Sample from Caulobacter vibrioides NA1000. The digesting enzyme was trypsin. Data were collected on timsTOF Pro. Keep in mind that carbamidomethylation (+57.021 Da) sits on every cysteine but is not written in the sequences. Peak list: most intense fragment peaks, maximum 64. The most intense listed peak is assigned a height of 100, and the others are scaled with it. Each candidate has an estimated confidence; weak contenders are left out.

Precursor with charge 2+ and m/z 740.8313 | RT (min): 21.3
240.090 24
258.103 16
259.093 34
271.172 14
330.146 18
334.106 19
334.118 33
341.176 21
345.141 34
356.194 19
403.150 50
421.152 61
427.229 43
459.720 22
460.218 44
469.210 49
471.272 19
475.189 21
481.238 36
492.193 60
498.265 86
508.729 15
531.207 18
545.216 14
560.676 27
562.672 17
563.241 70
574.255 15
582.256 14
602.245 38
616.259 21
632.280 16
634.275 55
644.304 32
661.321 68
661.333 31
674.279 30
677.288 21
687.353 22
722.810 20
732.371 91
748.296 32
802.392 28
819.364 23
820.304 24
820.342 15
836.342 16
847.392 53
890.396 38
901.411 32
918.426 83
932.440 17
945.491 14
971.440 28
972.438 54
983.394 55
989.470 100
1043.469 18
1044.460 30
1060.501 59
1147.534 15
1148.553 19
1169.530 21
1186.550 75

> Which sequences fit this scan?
{"AVQQAYADAAASGEE": "secure"}

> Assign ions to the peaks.
m/z 334.118: y3+
m/z 421.152: y4+
m/z 492.193: y5+
m/z 563.241: y6+
m/z 634.275: y7+
m/z 820.342: y9+
m/z 983.394: y10+
m/z 427.229: b4+
m/z 498.265: b5+
m/z 661.333: b6+
m/z 732.371: b7+
m/z 847.392: b8+
m/z 918.426: b9+
m/z 989.470: b10+
m/z 1060.501: b11+
m/z 1147.534: b12+
m/z 259.093: y2-H2O+
m/z 403.150: y4-H2O+
m/z 545.216: y6-H2O+
m/z 616.259: y7-H2O+
m/z 481.238: b5-NH3+
m/z 644.304: b6-NH3+
m/z 901.411: b9-NH3+
m/z 971.440: b10-H2O+
m/z 972.438: b10-NH3+
m/z 1043.469: b11-NH3+
m/z 1186.550: b13-H2O+
m/z 271.172: a3+
m/z 345.141: int(ASGE)
m/z 356.194: int(VQQ)

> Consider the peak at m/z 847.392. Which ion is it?
The peak at m/z 847.392 comes from b8+, that is, the first 8 residues (AVQQAYAD), charge 1+.

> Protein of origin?
UDP-N-acetylmuramoylalanine--D-glutamate ligase (murD, B8H096), residues 415 to 429.

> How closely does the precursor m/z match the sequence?
Calculated m/z: 740.8312; error: +0.2 ppm.